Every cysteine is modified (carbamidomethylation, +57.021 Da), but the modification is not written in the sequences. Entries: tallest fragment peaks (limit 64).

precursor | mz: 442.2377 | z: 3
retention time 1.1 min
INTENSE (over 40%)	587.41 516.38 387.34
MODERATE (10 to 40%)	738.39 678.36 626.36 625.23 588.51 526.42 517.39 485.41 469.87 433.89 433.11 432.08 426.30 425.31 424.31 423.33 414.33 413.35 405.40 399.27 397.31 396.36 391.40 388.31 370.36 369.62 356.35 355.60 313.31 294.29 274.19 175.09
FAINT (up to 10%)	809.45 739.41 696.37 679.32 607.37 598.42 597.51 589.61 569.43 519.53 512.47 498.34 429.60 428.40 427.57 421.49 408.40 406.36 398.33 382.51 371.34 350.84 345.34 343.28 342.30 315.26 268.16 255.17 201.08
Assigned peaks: 175.09 -> y1 +R, 274.19 -> y2 +V, 387.34 -> y3 +L, 516.38 -> y4 +E, 587.41 -> y5 +A, 294.29 -> y5(2+), 350.84 -> y6(2+) +I, 408.40 -> y7(2+) +D, 597.51 -> y10(2+) +QHL, 625.23 -> b5, 313.31 -> b5(2+), 738.39 -> b6 +I, 369.62 -> b6(2+), 809.45 -> b7 +A, 405.40 -> b7(2+), 469.87 -> b8(2+) +E, 526.42 -> b9(2+) +L, 498.34 -> y4-H2O, 607.37 -> b5-H2O, 396.36 -> b7-H2O(2+), 388.31 -> y3 13C, 517.39 -> y4 13C, 588.51 -> y5 13C, 626.36 -> b5 13C, 739.41 -> b6 13C
Possible sequences:
1) MQHLDIAELVR (99%)
Modified residues: none
Precursor mass error: -4.2 ppm
Intensity explained: 53%
Bonds covered: 8 of 10
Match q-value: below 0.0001
Measured neutral mass: 1323.691 Da

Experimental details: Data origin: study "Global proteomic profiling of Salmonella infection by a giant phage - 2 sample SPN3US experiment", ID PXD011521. The protease used was trypsin. Instrument | LTQ Orbitrap Velos. Fragments were measured at unit resolution, so match them within 0.5 m/z.